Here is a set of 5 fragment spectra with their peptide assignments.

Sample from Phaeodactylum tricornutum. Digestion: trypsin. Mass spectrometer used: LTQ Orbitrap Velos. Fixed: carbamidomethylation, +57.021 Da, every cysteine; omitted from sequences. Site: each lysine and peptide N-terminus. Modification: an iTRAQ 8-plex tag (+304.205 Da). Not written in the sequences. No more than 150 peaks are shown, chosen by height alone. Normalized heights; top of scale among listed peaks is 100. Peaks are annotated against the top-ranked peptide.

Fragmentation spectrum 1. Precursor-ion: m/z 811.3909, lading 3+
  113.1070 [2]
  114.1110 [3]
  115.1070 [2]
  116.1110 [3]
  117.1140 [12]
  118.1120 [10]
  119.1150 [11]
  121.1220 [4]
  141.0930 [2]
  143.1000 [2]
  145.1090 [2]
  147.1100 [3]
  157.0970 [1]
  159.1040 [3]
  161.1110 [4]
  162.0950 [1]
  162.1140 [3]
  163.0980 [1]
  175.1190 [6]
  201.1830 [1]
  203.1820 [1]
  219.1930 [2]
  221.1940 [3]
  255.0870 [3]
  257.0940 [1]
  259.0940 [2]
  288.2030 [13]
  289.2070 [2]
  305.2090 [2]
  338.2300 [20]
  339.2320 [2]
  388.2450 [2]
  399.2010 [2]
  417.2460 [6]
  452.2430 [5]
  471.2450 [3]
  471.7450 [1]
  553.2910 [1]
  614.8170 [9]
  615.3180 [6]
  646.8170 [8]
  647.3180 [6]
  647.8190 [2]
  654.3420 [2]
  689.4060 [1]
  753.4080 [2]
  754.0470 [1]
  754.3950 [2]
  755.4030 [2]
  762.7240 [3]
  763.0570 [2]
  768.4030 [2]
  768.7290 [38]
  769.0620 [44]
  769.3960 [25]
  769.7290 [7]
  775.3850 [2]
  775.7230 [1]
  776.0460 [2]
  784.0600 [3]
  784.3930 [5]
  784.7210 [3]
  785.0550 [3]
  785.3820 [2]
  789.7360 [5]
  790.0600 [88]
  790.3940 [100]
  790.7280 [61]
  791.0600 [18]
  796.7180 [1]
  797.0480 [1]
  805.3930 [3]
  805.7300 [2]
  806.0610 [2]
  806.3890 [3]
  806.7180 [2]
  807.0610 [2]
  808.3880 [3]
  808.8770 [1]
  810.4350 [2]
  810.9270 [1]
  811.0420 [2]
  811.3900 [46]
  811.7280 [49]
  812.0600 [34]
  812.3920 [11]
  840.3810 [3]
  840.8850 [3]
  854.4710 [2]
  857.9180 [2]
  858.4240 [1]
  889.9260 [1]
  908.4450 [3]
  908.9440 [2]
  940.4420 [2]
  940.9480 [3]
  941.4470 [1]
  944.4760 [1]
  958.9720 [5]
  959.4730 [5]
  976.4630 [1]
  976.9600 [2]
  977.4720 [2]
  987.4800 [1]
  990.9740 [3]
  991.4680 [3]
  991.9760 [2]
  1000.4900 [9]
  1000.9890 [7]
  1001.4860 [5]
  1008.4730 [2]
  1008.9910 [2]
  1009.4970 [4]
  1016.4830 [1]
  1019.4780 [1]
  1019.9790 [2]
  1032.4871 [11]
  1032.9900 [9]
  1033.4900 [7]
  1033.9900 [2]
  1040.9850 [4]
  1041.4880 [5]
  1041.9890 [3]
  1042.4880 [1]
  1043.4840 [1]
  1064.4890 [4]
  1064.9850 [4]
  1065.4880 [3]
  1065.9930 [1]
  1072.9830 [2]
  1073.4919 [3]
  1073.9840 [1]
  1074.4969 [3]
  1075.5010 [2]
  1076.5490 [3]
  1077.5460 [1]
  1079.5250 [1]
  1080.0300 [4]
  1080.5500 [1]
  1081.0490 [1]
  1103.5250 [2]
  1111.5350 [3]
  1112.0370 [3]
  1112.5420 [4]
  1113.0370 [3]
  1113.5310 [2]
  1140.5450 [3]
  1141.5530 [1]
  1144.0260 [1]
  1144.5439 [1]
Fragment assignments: 175.12 (y1 +R), 288.20 (y2 +L), 417.25 (y3 +E), 646.82 (y11 2+), 840.38 (y15 2+), 889.93 (y16 2+ +V), 940.44 (y17 2+ +T), 990.97 (y18 2+ +T), 452.24 (b1 +M[+15.9949]), 553.29 (b2 +T), 654.34 (b3 +T), 753.41 (b4 +V), 1140.55 (b8), 1008.47 (b16 2+), 1072.98 (b17 2+ +E), 1016.48 (y8-NH3), 1073.49 (y9-NH3), 614.82 (y11-CH4SO 2+), 808.39 (y15-CH4SO 2+), 857.92 (y16-CH4SO 2+), 908.45 (y17-CH4SO 2+), 958.97 (y18-CH4SO 2+), 1076.55 (b8-CH4SO), 1064.49 (b17-NH3 2+), 790.06 (parent-CH4SO 3+), 805.39 (parent-H2O 3+), 811.39 (parent 3+), 113.11 (reporter), 114.11 (reporter), 115.11 (reporter), 116.11 (reporter), 117.11 (reporter), 118.11 (reporter), 119.12 (reporter), 121.12 (reporter), 289.21 (y2 M+1), 615.32 (y11-CH4SO 2+ M+1), 647.32 (y11 2+ M+1), 647.82 (y11 2+ M+2), 790.39 (parent-CH4SO 3+ M+1), 790.73 (parent-CH4SO 3+ M+2), 791.06 (parent-CH4SO 3+ M+3), 805.73 (parent-H2O 3+ M+1), 806.06 (parent-H2O 3+ M+2), 806.39 (parent-H2O 3+ M+3), 811.73 (parent 3+ M+1), 812.06 (parent 3+ M+2), 812.39 (parent 3+ M+3), 840.89 (y15 2+ M+1), 858.42 (y16-CH4SO 2+ M+1), 908.94 (y17-CH4SO 2+ M+1), 940.95 (y17 2+ M+1), 941.45 (y17 2+ M+2), 959.47 (y18-CH4SO 2+ M+1), 991.47 (y18 2+ M+1), 991.98 (y18 2+ M+2), 1064.99 (b17-NH3 2+ M+1), 1065.49 (b17-NH3 2+ M+2), 1065.99 (b17-NH3 2+ M+3), 1074.50 (y9-NH3 M+1), 1075.50 (y9-NH3 M+2), 1077.55 (b8-CH4SO M+1), 1141.55 (b8 M+1)
Proposed peptides:
#1 M[+15.9949]TTVGSQDTTGPM[+15.9949]TRDELR: high

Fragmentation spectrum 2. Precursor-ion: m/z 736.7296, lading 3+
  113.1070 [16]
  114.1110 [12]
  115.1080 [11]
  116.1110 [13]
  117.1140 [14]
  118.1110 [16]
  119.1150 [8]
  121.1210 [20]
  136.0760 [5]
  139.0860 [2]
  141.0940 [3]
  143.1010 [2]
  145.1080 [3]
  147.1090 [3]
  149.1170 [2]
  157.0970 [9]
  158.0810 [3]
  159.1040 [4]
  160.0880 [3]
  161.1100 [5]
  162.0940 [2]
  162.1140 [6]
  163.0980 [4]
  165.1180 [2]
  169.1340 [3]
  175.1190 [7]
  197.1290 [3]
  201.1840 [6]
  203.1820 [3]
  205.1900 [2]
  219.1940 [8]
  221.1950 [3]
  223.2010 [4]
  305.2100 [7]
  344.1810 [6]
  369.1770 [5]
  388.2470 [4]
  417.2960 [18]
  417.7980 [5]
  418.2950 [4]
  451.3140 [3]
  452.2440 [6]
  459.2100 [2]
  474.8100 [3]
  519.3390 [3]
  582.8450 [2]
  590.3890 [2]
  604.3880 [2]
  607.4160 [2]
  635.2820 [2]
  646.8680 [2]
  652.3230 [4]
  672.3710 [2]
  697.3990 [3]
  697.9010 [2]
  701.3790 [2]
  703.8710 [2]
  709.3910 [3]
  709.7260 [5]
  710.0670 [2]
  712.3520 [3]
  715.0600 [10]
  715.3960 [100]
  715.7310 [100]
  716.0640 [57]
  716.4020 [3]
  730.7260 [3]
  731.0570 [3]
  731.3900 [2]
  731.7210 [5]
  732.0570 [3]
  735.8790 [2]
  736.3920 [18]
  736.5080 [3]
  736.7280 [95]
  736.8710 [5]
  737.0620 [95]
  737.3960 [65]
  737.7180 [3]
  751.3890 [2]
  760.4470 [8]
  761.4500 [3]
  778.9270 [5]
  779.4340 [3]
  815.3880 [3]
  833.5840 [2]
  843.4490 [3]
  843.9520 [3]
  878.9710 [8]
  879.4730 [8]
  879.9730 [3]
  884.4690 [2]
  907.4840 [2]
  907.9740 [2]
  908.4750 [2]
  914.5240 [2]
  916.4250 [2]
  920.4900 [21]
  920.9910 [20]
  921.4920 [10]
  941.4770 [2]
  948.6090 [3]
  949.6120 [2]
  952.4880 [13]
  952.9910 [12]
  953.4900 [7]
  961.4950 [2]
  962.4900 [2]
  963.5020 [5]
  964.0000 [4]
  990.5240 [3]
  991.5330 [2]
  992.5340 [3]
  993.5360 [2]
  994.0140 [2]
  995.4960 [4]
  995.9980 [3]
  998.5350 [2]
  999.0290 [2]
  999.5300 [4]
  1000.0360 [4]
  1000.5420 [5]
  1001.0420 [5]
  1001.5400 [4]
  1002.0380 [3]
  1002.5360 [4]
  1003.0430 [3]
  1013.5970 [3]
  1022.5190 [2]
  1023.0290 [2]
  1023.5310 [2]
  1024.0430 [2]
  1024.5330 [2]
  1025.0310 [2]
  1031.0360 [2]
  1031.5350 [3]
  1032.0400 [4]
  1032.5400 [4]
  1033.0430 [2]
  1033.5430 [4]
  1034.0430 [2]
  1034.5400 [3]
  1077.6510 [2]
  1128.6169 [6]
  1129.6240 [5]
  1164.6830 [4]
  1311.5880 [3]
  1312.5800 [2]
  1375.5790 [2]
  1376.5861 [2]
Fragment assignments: 175.12 (y1 +R), 607.42 (y2 +K), 833.58 (y4 +II), 417.30 (y4 2+), 948.61 (y5 +D), 474.81 (y5 2+), 1077.65 (y6 +E), 1164.68 (y7 +S), 582.85 (y7 2+), 646.87 (y8 2+ +Q), 697.40 (y9 2+ +T), 778.93 (y10 2+ +Y), 843.45 (y11 2+ +E), 878.97 (y12 2+ +A), 452.24 (b1 +M[+15.9949]), 652.32 (b3 +AE), 815.39 (b4 +Y), 916.43 (b5 +T), 1375.58 (b9), 590.39 (y2-NH3), 751.39 (b4-CH4SO), 1311.59 (b9-CH4SO), 715.40 (parent-CH4SO 3+), 730.73 (parent-H2O 3+), 736.73 (parent 3+), 136.08 (immonium Y), 305.21 (tag ion), 113.11 (reporter), 114.11 (reporter), 115.11 (reporter), 116.11 (reporter), 117.11 (reporter), 118.11 (reporter), 119.12 (reporter), 121.12 (reporter), 417.80 (y4 2+ M+1), 697.90 (y9 2+ M+1), 715.73 (parent-CH4SO 3+ M+1), 716.06 (parent-CH4SO 3+ M+2), 716.40 (parent-CH4SO 3+ M+3), 731.06 (parent-H2O 3+ M+1), 731.39 (parent-H2O 3+ M+2), 731.72 (parent-H2O 3+ M+3), 737.06 (parent 3+ M+1), 737.40 (parent 3+ M+2), 779.43 (y10 2+ M+1), 843.95 (y11 2+ M+1), 879.47 (y12 2+ M+1), 879.97 (y12 2+ M+2), 949.61 (y5 M+1), 1312.58 (b9-CH4SO M+1), 1376.59 (b9 M+1)
Proposed peptides:
#1 M[+15.9949]AEYTQSEDIIKR: high

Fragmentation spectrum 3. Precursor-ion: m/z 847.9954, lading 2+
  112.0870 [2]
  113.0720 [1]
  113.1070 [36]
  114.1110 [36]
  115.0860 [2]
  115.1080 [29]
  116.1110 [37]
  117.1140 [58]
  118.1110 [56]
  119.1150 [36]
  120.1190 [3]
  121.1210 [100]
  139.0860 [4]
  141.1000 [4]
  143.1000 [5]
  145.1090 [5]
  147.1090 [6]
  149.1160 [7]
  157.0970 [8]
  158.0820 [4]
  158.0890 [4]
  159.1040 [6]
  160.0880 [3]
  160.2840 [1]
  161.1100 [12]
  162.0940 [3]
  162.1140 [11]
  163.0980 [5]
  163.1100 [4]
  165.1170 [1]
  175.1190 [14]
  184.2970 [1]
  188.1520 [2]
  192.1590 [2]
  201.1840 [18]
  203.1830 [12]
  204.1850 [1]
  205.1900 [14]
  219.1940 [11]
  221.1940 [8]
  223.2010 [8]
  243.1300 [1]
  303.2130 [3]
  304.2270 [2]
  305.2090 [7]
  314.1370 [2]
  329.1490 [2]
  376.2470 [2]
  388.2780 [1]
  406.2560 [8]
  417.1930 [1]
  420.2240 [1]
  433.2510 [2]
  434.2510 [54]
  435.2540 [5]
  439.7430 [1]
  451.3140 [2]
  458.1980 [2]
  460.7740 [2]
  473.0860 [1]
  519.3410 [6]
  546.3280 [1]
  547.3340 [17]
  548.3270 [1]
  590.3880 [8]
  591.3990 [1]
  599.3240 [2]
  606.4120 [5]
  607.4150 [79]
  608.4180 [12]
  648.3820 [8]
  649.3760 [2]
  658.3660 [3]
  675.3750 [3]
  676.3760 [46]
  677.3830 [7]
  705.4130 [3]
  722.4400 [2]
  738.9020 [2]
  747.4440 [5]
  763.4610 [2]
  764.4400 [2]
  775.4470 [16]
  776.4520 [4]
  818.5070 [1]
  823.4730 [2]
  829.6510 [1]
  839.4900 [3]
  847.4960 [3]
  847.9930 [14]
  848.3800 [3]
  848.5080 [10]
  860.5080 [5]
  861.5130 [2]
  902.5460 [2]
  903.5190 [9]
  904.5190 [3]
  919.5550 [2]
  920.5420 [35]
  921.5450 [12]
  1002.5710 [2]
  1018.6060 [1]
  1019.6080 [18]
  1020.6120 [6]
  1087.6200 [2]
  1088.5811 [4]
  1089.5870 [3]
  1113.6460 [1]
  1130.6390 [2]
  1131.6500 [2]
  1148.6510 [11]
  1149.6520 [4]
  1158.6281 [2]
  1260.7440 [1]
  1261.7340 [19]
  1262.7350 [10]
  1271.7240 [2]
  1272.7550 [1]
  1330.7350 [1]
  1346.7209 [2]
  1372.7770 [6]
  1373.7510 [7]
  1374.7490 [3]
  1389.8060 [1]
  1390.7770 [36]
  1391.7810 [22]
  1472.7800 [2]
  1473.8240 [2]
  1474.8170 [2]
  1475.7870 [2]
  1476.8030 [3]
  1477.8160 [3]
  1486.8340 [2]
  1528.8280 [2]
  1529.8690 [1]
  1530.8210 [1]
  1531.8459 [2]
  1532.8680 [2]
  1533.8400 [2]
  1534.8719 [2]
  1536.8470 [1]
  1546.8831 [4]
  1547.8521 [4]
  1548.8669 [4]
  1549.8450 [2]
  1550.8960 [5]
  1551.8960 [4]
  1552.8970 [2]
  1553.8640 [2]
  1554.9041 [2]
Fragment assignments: 175.12 (y1 +R), 607.42 (y2 +K), 722.44 (y3 +D), 920.54 (y5 +PT), 460.77 (y5 2+), 1019.61 (y6 +V), 1148.65 (y7 +E), 1261.73 (y8 +L), 434.25 (b1 +E), 547.33 (b2 +L), 676.38 (b3 +E), 775.45 (b4 +V), 1088.58 (b7 +PTD), 158.09 (y1-NH3), 590.39 (y2-NH3), 705.41 (y3-NH3), 903.52 (y5-NH3), 1002.57 (y6-NH3), 1130.64 (y7-H2O), 658.37 (b3-H2O), 406.26 (a1), 519.34 (a2), 648.38 (a3), 839.49 (parent-NH3 2+), 847.99 (parent 2+), 243.13 (LE internal), 548.33 (DK internal), 649.38 (TDK internal), 112.09 (immonium R-NH3), 305.21 (tag ion), 113.11 (reporter), 114.11 (reporter), 115.11 (reporter), 116.11 (reporter), 117.11 (reporter), 118.11 (reporter), 119.12 (reporter), 120.12 (reporter), 121.12 (reporter), 435.25 (b1 M+1), 608.42 (y2 M+1), 677.38 (b3 M+1), 776.45 (b4 M+1), 904.52 (y5-NH3 M+1), 921.55 (y5 M+1), 1020.61 (y6 M+1), 1089.59 (b7 M+1), 1149.65 (y7 M+1), 1262.74 (y8 M+1)
Proposed peptides:
#1 ELEVPTDKR: high

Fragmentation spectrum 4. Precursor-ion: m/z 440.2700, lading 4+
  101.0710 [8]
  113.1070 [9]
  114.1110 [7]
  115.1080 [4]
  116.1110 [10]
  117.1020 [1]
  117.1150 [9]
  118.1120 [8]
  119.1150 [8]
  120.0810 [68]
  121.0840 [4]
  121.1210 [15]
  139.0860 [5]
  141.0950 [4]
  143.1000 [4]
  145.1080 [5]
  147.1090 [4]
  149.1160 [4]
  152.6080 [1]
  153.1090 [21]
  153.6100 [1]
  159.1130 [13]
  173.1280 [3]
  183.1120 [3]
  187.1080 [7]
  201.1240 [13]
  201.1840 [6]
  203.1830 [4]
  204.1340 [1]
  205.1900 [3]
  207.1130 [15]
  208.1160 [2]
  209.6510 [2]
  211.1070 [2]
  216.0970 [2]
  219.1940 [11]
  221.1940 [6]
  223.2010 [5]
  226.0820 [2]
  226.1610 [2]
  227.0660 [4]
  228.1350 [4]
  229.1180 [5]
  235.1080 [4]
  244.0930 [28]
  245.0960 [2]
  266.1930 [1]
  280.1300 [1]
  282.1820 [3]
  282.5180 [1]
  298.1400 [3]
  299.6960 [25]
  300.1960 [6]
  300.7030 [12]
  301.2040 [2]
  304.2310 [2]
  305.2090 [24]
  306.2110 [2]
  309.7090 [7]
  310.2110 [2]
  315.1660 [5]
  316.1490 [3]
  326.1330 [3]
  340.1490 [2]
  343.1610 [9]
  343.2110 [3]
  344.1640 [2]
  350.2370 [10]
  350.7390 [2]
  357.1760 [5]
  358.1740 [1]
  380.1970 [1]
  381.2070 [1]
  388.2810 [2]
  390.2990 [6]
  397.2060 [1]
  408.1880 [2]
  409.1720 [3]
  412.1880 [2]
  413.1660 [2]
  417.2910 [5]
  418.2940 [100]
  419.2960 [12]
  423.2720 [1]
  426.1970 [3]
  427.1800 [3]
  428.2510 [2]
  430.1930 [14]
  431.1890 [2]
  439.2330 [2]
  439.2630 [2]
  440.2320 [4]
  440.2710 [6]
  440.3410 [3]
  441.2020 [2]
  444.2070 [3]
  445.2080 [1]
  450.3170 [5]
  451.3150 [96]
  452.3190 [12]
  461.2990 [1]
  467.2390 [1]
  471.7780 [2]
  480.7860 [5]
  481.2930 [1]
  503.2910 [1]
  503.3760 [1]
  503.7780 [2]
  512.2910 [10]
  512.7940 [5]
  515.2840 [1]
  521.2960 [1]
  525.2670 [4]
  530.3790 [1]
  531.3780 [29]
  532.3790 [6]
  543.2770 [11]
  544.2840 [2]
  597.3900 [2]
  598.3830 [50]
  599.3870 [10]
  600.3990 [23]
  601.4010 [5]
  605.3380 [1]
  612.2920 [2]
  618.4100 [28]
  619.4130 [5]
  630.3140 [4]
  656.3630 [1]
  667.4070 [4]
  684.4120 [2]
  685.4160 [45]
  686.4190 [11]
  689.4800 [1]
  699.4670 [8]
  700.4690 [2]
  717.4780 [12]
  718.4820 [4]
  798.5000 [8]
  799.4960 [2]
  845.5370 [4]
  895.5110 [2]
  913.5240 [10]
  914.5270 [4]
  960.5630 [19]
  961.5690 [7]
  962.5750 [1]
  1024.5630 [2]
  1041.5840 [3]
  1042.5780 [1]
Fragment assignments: 451.32 (y1 +K), 226.16 (y1 2+), 598.38 (y2 +F), 299.70 (y2 2+), 685.42 (y3 +S), 343.21 (y3 2+), 798.50 (y4 +L), 913.52 (y5 +D), 1041.58 (y6 +Q), 521.30 (y6 2+), 418.29 (b1 +I), 531.38 (b2 +I), 618.41 (b3 +S), 717.48 (b4 +V), 845.54 (b5 +Q), 960.56 (b6 +D), 667.41 (y3-H2O), 895.51 (y5-H2O), 1024.56 (y6-NH3), 512.29 (y6-H2O 2+), 605.34 (y8-H2O 2+), 600.40 (b3-H2O), 699.47 (b4-H2O), 390.30 (a1), 689.48 (a4), 440.27 (parent 4+), 159.11 (SV-CO internal), 173.13 (IS-CO internal), 183.11 (IS-H2O internal), 187.11 (SV internal), 201.12 (IS internal), 207.11 (SF-CO internal), 216.10 (QD-CO internal), 228.14 (VQ internal), 229.12 (DL internal), 235.11 (SF internal), 244.09 (QD internal), 298.14 (DLS-H2O internal), 315.17 (SVQ internal), 316.15 (DLS internal), 343.16 (VQD internal), 357.18 (QDL internal), 428.25 (ISVQ internal), 430.19 (SVQD internal), 444.21 (QDLS internal), 101.07 (immonium Q), 305.21 (tag ion), 113.11 (reporter), 114.11 (reporter), 115.11 (reporter), 116.11 (reporter), 117.10 (reporter), 117.12 (reporter), 118.11 (reporter), 119.12 (reporter), 121.12 (reporter), 208.12 (SF-CO internal M+1), 245.10 (QD internal M+1), 300.20 (y2 2+ M+1), 306.21 (tag ion M+1), 344.16 (VQD internal M+1), 419.30 (b1 M+1), 445.21 (QDLS internal M+1), 452.32 (y1 M+1), 512.79 (y6-H2O 2+ M+1), 532.38 (b2 M+1), 599.39 (y2 M+1), 601.40 (b3-H2O M+1), 619.41 (b3 M+1), 686.42 (y3 M+1), 700.47 (b4-H2O M+1), 718.48 (b4 M+1), 799.50 (y4 M+1), 914.53 (y5 M+1), 961.57 (b6 M+1), 962.58 (b6 M+2), 1042.58 (y6 M+1)
Proposed peptides:
#1 IISVQDLSFK: high

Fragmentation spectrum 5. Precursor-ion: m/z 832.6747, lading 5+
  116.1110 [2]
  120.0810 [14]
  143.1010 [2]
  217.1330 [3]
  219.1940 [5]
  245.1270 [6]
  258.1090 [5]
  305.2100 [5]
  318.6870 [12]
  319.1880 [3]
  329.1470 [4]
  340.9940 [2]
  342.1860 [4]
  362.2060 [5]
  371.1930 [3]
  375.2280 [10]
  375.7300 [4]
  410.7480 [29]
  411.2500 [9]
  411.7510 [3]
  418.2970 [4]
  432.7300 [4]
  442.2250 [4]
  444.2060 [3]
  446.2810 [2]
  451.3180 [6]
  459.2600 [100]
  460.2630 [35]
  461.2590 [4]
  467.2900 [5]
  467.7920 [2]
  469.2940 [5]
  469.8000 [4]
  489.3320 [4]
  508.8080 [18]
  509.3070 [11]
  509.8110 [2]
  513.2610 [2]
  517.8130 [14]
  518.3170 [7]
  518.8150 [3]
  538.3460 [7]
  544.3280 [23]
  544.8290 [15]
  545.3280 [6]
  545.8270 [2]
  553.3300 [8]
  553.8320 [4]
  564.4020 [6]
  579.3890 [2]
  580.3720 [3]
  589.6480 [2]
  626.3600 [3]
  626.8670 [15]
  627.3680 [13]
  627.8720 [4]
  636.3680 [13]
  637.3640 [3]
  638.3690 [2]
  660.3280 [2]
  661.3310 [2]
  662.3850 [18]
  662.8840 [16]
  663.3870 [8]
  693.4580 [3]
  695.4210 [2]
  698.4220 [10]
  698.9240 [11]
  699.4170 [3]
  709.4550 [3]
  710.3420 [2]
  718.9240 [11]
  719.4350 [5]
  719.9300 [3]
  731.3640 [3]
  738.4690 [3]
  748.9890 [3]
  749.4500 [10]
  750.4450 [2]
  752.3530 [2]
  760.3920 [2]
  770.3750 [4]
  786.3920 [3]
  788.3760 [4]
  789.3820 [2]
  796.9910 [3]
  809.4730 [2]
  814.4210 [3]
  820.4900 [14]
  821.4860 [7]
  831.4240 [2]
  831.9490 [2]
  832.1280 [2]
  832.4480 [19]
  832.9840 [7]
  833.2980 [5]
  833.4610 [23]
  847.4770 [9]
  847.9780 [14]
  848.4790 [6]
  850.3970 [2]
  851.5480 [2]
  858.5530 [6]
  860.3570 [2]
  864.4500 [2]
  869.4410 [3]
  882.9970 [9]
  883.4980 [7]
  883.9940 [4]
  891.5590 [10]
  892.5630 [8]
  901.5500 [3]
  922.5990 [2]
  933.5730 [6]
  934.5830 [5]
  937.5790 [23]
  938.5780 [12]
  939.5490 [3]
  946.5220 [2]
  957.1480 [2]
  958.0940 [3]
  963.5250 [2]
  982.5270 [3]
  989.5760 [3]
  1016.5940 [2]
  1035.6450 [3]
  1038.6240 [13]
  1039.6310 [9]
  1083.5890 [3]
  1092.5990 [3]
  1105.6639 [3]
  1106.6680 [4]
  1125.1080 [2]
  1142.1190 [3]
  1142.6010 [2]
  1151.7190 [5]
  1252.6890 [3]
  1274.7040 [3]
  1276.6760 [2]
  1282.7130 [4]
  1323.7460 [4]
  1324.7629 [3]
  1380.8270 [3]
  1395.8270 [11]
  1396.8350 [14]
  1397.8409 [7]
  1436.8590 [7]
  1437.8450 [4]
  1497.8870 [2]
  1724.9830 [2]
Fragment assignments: 362.21 (y3 +PFV), 459.26 (y4 +P), 891.56 (y5 +K), 446.28 (y5 2+), 1038.62 (y6 +F), 1151.72 (y7 +L), 1395.83 (y9 +PF), 698.42 (y9 2+), 418.30 (b1 +L), 489.33 (b2 +A), 636.37 (b3 +M[+15.9949]), 749.45 (b4 +I), 820.49 (b5 +A), 933.57 (b6 +I), 1105.66 (b8 +TA), 1323.75 (b10 +FA), 1436.86 (b11 +I), 1083.59 (y17-NH3 2+), 1016.59 (b7-H2O), 329.15 (QEA internal), 371.19 (IQE internal), 444.21 (VDQT internal), 693.46 (LFK internal), 937.58 (PFLFK internal), 305.21 (tag ion), 116.11 (reporter), 460.26 (y4 M+1), 698.92 (y9 2+ M+1), 821.49 (b5 M+1), 892.56 (y5 M+1), 934.58 (b6 M+1), 938.58 (PFLFK internal M+1), 1039.63 (y6 M+1), 1106.67 (b8 M+1), 1396.84 (y9 M+1), 1397.84 (y9 M+2)
Proposed peptides:
#1 LAM[+15.9949]IAITAFAIQEAIVGTSVVDQTPFLFKPPFV: fairly high